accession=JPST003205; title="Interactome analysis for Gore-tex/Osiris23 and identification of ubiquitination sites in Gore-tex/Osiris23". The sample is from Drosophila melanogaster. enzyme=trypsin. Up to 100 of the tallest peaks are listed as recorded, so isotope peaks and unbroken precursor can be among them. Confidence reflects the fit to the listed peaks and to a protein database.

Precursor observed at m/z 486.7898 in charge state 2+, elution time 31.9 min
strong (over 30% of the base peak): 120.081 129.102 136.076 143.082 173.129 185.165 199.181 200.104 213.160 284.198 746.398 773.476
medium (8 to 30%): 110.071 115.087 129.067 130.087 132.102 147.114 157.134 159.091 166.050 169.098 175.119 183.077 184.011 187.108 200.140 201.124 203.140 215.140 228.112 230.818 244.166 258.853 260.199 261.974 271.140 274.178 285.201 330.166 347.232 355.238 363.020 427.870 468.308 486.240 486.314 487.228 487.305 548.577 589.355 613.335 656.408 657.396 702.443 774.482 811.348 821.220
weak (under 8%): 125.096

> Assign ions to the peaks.
mz,ion
147.11,y1
260.20,y2
347.23,y3
589.36,y5
702.44,y6
773.48,y7
200.10,b2
271.14,b3
129.10,y1-H2O
130.09,y1-NH3
183.08,b2-NH3
774.48,y7 M+1

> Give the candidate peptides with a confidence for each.
1. AQALLESLK, almost certain, 99%